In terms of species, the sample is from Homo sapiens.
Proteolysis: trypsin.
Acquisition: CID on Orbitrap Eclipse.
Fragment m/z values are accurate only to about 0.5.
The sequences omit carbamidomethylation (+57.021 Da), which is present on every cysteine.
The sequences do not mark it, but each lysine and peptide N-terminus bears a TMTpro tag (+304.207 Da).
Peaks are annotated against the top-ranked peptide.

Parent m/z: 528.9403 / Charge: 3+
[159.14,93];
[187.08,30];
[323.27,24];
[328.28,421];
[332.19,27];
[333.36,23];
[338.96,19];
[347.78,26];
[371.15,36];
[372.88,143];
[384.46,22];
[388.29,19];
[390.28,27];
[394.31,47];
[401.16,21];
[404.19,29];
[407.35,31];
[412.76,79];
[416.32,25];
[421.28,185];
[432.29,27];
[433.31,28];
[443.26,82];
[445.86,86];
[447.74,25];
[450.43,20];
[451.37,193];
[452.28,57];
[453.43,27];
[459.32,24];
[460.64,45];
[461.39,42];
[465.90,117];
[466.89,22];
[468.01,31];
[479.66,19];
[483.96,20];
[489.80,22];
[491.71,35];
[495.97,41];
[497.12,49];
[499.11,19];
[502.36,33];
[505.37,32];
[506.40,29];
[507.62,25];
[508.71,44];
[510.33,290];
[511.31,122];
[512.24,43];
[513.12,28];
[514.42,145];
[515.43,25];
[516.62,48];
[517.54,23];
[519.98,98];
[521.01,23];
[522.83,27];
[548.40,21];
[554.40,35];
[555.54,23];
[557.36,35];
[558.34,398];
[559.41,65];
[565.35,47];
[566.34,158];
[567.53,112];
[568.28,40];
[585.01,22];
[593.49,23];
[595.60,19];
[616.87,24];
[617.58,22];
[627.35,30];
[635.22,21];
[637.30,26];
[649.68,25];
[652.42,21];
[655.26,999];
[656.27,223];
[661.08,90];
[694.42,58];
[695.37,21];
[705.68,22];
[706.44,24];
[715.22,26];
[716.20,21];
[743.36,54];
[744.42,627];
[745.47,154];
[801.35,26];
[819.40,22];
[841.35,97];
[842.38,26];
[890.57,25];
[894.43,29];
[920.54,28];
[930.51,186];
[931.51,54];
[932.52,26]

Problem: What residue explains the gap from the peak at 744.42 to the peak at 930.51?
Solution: The separation is 186.09, consistent with tryptophan (W) at residue mass 186.08.

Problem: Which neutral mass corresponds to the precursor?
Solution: The calculation (m/z − 1.00728) × 3 returns 1583.799 Da.

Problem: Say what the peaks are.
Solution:
159.14 imm W
328.28 y5^2+
372.88 b4^2+
421.28 y6^2+
443.26 y3
459.32 b2
465.90 b5^2+
514.42 b6^2+ or y7^2+
558.34 b3 or y4
655.26 y5
656.27 y5 13C
744.42 b4
745.47 b4 13C
841.35 y6
842.38 y6 13C
930.51 b5
931.51 b5 13C

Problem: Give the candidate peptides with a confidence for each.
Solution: PGVWWPDMHR
Match confidence: 98%

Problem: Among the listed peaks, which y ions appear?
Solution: y3, y5 and y6.